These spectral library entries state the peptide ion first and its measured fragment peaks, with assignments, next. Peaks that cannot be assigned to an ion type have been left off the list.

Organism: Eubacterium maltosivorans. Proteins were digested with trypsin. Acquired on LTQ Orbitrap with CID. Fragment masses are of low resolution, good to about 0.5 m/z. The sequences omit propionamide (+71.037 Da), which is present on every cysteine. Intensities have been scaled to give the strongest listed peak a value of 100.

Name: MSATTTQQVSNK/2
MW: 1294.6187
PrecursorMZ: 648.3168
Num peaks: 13
290.19 5 b3
330.19 8 y3-H2O
348.30 52 y3
639.22 100 prec-H2O++
721.44 10 b7
804.43 42 y7
831.36 3 b8-H2O
849.15 33 b8
905.19 19 y8
948.39 43 b9
989.41 5 y9-NH3
1006.31 13 y9
1077.75 11 y10
Confidence: 99%

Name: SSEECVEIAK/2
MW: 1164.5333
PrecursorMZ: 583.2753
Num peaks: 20
217.90 12 y2
286.04 8 b3-H2O
331.29 10 y3
367.30 10 y6++
415.10 3 b4-H2O
433.26 6 b4
460.45 19 y4
461.27 6 y4 M+1
487.15 13 y8-H2O++
496.25 37 y8++
559.48 21 y5
574.21 100 prec-H2O++
607.30 11 b5
706.12 20 b6
733.35 19 y6
835.25 4 b7
862.35 34 y7
863.47 3 y7 M+1
948.27 13 b8
991.59 21 y8
Confidence: 99%

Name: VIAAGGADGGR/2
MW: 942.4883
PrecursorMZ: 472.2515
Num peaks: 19
185.11 9 a2
213.01 22 b2
284.13 13 b3
289.19 5 y3
327.05 5 a4
354.97 13 b4
366.24 9 y9++
404.30 7 y4
412.17 8 b5
463.15 4 prec-H2O++
532.34 16 y6
533.46 1 y6 M+1
540.29 5 b7
589.37 46 y7
590.43 5 y7 M+1
660.34 28 y8
661.41 2 y8 M+1
731.35 100 y9
732.44 11 y9 M+1
Confidence: 99%

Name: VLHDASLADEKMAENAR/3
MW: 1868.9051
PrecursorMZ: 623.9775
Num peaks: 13
350.30 5 b3
475.12 18 y8++
532.23 3 y9++
553.57 100 y15+++
560.50 11 y5 or b16-NH3+++
591.30 16 y16+++
605.37 29 b6-H2O
691.42 13 y6 or b13++
703.63 13 y13++
761.19 20 y14++
829.70 23 y15++
922.59 2 b9
1405.82 4 y13
Confidence: 99%

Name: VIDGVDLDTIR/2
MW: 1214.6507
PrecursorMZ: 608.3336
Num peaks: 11
185.18 7 a2
213.06 19 b2
328.23 6 b3
484.11 23 b5
504.36 9 y4
712.45 13 b7
732.35 39 y6
827.54 7 b8
888.44 18 y8
1003.54 100 y9
1004.45 5 y9 M+1
Confidence: 99%